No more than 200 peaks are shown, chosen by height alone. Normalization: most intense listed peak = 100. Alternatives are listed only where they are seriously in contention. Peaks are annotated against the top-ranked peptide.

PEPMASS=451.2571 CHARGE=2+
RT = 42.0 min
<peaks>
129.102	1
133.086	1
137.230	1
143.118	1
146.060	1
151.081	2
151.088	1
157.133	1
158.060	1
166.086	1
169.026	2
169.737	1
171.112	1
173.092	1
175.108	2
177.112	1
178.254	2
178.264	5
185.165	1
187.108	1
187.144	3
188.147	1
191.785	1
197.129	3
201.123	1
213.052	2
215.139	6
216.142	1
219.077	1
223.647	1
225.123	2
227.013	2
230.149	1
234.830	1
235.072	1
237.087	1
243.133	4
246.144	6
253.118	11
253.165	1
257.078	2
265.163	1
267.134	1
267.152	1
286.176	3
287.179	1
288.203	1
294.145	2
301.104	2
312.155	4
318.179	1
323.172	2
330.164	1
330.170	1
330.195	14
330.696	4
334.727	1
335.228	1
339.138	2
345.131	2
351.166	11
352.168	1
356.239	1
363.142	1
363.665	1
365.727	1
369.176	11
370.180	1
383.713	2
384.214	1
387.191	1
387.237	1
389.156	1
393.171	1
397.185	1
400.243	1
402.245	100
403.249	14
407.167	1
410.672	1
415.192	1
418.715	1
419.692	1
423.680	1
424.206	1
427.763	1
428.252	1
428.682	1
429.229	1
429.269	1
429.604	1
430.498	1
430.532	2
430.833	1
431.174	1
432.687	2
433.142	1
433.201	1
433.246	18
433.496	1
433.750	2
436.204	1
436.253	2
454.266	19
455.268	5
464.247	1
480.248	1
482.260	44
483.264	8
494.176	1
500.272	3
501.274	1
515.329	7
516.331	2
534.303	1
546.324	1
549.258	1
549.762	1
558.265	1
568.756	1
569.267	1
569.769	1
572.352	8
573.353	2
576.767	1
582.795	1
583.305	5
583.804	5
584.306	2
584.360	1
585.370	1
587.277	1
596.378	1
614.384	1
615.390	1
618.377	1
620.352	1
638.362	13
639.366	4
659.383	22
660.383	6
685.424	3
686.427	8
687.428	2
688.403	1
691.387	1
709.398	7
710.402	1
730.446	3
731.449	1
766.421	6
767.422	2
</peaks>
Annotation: 175.11 y2 +GV | 246.14 y3 +A | 402.25 y4 +R | 515.33 y5 +I | 572.35 y6 +G | 659.38 y7 +S | 330.20 y7^2+ | 243.13 b2 +EL | 330.16 b3 +S | 387.19 b4 +G | 500.27 b5 +I | 225.12 b2-H2O | 312.16 b3-H2O | 369.18 b4-H2O | 482.26 b5-H2O | 638.36 b6-H2O | 709.40 b7-H2O | 766.42 b8-H2O | 383.71 b8-H2O^2+ | 215.14 a2 | 143.12 internal-GI-CO | 171.11 internal-GI | 201.12 internal-LS | 216.14 a2 isotope | 330.70 y7^2+ isotope | 370.18 b4-H2O isotope | 384.21 b8-H2O^2+ isotope | 403.25 y4 isotope | 483.26 b5-H2O isotope | 501.27 b5 isotope | 516.33 y5 isotope | 573.35 y6 isotope | 639.37 b6-H2O isotope | 660.38 y7 isotope | 710.40 b7-H2O isotope | 767.42 b8-H2O isotope
Proposed peptide: ELSGIRAGV
Confidence: 99%
Chemical formula: C38H68N12O13
Theoretical neutral mass: 900.5029 Da
Intensity explained: 63%
Protein: Something about silencing protein 10 (UTP3, Q9NQZ2)
Position in protein: 464-472
Protein's organism: Homo sapiens
Precursor neutral mass: 900.500 Da
Probable co-eluting peptide: TIAPALVSK, charge 2, m/z 450.28; its peaks: 286.18 b3 | 454.27 b5 | 614.38 y6 | 685.42 y7

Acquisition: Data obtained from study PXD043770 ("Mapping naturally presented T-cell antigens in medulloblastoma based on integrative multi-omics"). Sample: Homo sapiens. Take into account that no protease digestion was applied to these peptides. The instrument in this experiment was Orbitrap Fusion Lumos; ions were fragmented by CID.